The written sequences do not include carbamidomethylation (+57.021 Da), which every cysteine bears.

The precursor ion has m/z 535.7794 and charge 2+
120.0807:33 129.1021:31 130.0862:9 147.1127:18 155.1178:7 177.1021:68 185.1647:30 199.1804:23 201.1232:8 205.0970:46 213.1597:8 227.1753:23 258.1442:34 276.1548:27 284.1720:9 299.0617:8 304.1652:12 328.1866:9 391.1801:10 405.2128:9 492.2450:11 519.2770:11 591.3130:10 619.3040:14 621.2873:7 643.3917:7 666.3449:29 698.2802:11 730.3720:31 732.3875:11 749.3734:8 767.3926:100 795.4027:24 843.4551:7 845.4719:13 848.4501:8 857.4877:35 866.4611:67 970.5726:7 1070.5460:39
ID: GFVTFKDEK
ID confidence: high, 99%
Alternatives: none
Mods: none
Calculated monoisotopic mass: 1069.5444 Da
Error: -0.2 ppm
Backbone bonds with an ion: 7 of 8
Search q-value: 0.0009
Observed mass: 1069.544 Da
Termini: one end was not made by the enzyme
Ion assignments:
  147.1127 y1
  276.1548 y2
  391.1801 y3
  519.2770 y4
  666.3449 y5
  767.3926 y6
  866.4611 y7
  205.0970 b2
  304.1652 b3
  405.2128 b4
  795.4027 b7
  129.1021 y1-H2O
  130.0862 y1-NH3
  258.1442 y2-H2O
  848.4501 y7-H2O
  177.1021 a2
  1070.5460 p
  201.1232 internal VT
  492.2450 internal TFKD
  120.0807 immonium F

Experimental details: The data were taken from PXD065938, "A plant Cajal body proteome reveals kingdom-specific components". Sample source (organism): Nicotiana benthamiana. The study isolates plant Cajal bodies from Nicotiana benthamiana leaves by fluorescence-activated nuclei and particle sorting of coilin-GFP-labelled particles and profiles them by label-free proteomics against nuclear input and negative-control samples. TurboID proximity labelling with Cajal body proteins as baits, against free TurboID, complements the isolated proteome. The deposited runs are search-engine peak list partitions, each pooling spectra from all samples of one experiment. Sample details: material: leaf nuclear fractions and isolated Cajal bodies; extract: fluorescence-activated sorted nuclei and particles, crosslink reversed; method: label-free, Orbitrap Exploris 480, top20 HCD; pooled peak list. The digest was prepared with trypsin. These are deconvoluted peaks, so an ion of higher charge, the precursor included, can appear at its 1+ m/z.